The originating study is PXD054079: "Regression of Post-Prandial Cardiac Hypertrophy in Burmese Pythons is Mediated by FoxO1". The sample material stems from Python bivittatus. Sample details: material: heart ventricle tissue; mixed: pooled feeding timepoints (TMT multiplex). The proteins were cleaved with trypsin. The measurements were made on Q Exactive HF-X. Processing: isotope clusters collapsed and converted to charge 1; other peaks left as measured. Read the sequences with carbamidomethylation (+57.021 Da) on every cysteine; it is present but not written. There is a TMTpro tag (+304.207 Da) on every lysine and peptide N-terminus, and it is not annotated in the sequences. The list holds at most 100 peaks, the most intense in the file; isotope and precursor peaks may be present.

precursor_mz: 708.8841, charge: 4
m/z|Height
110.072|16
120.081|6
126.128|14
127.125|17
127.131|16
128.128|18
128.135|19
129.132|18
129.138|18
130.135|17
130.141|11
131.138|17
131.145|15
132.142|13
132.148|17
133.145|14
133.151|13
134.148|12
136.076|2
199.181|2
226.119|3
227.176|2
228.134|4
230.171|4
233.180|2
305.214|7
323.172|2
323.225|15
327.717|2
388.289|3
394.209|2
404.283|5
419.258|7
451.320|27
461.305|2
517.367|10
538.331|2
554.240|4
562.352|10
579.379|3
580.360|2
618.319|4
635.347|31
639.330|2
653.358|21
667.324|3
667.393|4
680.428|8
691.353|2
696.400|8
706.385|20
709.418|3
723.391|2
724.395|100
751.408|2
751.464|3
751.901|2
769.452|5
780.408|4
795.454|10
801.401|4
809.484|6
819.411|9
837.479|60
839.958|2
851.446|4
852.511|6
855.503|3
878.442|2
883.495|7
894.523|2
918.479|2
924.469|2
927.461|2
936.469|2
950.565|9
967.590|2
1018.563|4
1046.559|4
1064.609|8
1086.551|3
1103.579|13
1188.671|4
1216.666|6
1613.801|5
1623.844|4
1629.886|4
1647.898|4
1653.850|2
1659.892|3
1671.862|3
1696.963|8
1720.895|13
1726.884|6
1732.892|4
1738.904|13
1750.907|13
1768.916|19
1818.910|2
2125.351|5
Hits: {"NFSAIINPPQACILAVGASEK with an aluminium ion in place of three protons (+23.958 Da); the site is not settled": "90%"}
Taxon: Python bivittatus
Measured neutral mass: 2831.507 Da
Marked peaks:
* 120.081 = immonium F
* 126.128 = reporter ion
* 127.125 = reporter ion
* 127.131 = reporter ion
* 128.128 = reporter ion
* 128.135 = reporter ion
* 129.132 = reporter ion
* 129.138 = reporter ion
* 130.135 = reporter ion
* 130.141 = reporter ion
* 131.138 = reporter ion
* 131.145 = reporter ion
* 132.142 = reporter ion
* 132.148 = reporter ion
* 133.145 = reporter ion
* 133.151 = reporter ion
* 134.148 = reporter ion
* 199.181 = int II-CO
* 226.119 = int PQ
* 227.176 = int II
* 228.134 = int IN
* 305.214 = tag ion
* 323.172 = int PPQ
* 394.209 = int PPQA
* 419.258 = b1
* 451.320 = y1
* 538.331 = a2
* 554.240 = int PPQAC
* 635.347 = b3-H2O
* 653.358 = b3
* 667.324 = int PPQACI
* 691.353 = y3
* 696.400 = a4
* 706.385 = b4-H2O
* 724.395 = b4
* 801.401 = y5-H2O
* 809.484 = a5
* 819.411 = y5
* 837.479 = b5
* 918.479 = y6
* 950.565 = b6
* 1064.609 = b7
* 1653.850 = y13-H2O
* 1671.862 = y13
* 1750.907 = y14-H2O
* 1768.916 = y14